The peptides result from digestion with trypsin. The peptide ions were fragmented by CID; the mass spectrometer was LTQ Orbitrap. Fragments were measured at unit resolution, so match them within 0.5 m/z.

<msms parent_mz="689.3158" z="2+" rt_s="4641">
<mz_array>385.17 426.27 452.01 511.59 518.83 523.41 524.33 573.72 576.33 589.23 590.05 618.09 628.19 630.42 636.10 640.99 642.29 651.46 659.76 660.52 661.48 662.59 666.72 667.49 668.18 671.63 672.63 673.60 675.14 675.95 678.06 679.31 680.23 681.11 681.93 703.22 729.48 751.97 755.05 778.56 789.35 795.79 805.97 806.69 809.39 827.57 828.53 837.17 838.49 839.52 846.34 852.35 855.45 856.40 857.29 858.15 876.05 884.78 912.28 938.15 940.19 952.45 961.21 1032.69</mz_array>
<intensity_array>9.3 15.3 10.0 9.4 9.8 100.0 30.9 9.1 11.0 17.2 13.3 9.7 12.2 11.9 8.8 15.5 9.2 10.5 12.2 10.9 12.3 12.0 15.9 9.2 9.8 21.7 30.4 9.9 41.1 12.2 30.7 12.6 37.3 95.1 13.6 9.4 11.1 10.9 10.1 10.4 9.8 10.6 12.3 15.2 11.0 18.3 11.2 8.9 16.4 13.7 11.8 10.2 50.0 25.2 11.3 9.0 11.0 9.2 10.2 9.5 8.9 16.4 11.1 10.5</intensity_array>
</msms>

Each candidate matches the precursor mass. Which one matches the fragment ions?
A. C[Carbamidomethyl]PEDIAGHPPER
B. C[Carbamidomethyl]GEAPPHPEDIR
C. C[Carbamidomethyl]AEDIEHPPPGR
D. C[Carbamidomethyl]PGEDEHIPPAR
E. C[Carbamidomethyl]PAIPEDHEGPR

C, peptide C[Carbamidomethyl]AEDIEHPPPGR. For the b and y ions, the match counts are 1 for A, 1 for B, 9 for C, 1 for D and 2 for E.

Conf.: almost certain
Annotated peaks: y4 at 426.27, y5 at 523.41, y7 at 789.35, y8^2 at 452.01, b5 at 589.23, b7 at 855.45, b8 at 952.45, p-H2O^2 at 680.23, y5 iso1 at 524.33, b7 iso1 at 856.40